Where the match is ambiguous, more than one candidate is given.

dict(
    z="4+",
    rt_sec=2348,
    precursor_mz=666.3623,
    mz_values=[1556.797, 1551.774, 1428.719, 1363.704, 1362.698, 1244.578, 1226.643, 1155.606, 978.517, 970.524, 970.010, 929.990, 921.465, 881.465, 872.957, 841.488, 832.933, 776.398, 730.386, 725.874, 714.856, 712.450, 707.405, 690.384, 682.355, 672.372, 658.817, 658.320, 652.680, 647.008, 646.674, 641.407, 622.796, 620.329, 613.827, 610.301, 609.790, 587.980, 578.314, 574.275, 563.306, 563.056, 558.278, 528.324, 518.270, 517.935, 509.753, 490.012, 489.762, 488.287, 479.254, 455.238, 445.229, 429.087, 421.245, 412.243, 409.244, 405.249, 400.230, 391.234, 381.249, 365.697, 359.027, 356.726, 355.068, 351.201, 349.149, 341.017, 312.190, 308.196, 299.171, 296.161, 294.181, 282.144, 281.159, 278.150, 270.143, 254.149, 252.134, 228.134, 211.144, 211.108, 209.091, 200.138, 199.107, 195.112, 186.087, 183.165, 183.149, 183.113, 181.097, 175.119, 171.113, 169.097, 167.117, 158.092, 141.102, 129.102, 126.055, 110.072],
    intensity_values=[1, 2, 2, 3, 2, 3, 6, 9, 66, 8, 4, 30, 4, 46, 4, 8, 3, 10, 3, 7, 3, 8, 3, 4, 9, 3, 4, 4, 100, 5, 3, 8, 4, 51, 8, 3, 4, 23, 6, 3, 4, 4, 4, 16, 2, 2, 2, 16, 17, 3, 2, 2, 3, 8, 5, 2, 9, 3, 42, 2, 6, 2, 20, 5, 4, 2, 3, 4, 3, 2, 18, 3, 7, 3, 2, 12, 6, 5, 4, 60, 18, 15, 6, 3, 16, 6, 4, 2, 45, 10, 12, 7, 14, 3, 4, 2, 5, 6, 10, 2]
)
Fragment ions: 175.119 (y1), 400.230 (y3), 528.324 (y4), 641.407 (y5), 712.450 (y6), 356.726 (y6^2+), 841.488 (y7), 421.245 (y7^2+), 970.524 (y8), 1155.606 (y10), 578.314 (y10^2+), 1226.643 (y11), 613.827 (y11^2+), 1363.704 (y12), 682.355 (y12^2+), 455.238 (y12^3+), 725.874 (y13^2+), 1551.774 (y14), 776.398 (y14^2+), 517.935 (y14^3+), 832.933 (y15^2+), 881.465 (y16^2+), 587.980 (y16^3+), 929.990 (y17^2+), 620.329 (y17^3+), 978.517 (y18^2+), 652.680 (y18^3+), 228.134 (b2), 299.171 (b3), 707.405 (b7), 158.092 (y1-NH3), 412.243 (y7-H2O^2+), 872.957 (y16-NH3^2+), 970.010 (y18-NH3^2+), 211.108 (b2-NH3), 281.159 (b3-H2O), 282.144 (b3-NH3), 479.254 (b5-H2O), 200.138 (a2), 141.102 (internal AP-CO), 167.117 (internal PP-CO), 169.097 (internal AP), 171.113 (internal PT-CO), 181.097 (internal PT-H2O), 183.149 (internal PI-CO), 186.087 (internal NA), 195.112 (internal PP), 199.107 (internal PT), 211.144 (internal PI), 252.134 (internal APT-H2O), 270.143 (internal APT), 278.150 (internal PTP-H2O), 294.181 (internal TPI-H2O), 296.161 (internal PTP), 308.196 (internal PIP), 312.190 (internal TPI), 405.249 (internal PIPP), 409.244 (internal PTPI), 110.072 (imm H), 518.270 (y14^3+ isotope)
Best candidate: LNAPTPIPPPITSHAGQEEALKPQR (high)
Modified residues: none
Theoretical neutral mass: 2661.4238 Da
Intensity explained: 80%
Cleavages seen: 18 of 24
Protein: Uncharacterized protein C8orf74 (C8orf74, Q6P047)
Position in protein: 259-283
Organism: Homo sapiens
Order taken from the database: L1-N2, P4-I7, G16-Q17, P23-Q24

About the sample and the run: organism=Homo sapiens. How were the ions fragmented? By HCD.